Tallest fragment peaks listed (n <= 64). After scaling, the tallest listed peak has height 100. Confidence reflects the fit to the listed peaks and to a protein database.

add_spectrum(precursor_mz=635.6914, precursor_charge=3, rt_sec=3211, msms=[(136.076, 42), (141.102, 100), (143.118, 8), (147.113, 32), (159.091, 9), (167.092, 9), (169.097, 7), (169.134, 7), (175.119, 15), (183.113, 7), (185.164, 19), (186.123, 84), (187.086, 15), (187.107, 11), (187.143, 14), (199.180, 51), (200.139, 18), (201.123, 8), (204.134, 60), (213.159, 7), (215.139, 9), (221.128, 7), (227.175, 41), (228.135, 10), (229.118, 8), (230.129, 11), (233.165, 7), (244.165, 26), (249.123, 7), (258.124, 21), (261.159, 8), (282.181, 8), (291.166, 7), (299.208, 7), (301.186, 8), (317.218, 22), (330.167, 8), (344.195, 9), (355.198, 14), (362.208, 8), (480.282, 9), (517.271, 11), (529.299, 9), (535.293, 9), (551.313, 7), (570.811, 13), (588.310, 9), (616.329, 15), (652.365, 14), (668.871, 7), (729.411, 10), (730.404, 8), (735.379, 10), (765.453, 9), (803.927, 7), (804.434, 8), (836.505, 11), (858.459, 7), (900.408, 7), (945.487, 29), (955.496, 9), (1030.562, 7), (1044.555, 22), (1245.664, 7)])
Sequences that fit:
#1 (+57.02)-KLFTLNTGHAITAYLGK (0.70)
#2 K(+57.02)LFTLNTGHAITAYLGK (0.20)
The peaks do not settle the modification site.
Protein match: Mannitol-1-phosphate 5-dehydrogenase (mtlD, Q8XDG9); Precursor neutral mass: 1904.052 Da
Ions assigned (top candidate):
Y immonium: 136.076
b2-H2O²⁺: 141.102
y1: 147.113
b1: 186.123
y2-NH3: 187.107
TL-CO internal: 187.143
LN-CO internal: 200.139
y2: 204.134
TL internal: 215.139
FT-CO internal: 221.128
LN internal: 228.135
LF-CO internal: 233.165
FT internal: 249.123
LF internal: 261.159
b2-NH3: 282.181
b2: 299.208
y3: 317.218
LFT-H2O internal: 344.195
LFT internal: 362.208
y4: 480.282
b9²⁺: 535.293
y5: 551.313
b10²⁺: 570.811
y6: 652.365
b12-H2O²⁺: 668.871
y14²⁺: 730.404
y7: 765.453
y15²⁺: 803.927
y15²⁺ 13C: 804.434
b7-NH3: 858.459
y10: 1030.562
y12: 1245.664

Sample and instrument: The sample was sourced from Escherichia coli. Peptides were produced with trypsin as the protease. Setup: Q Exactive, HCD.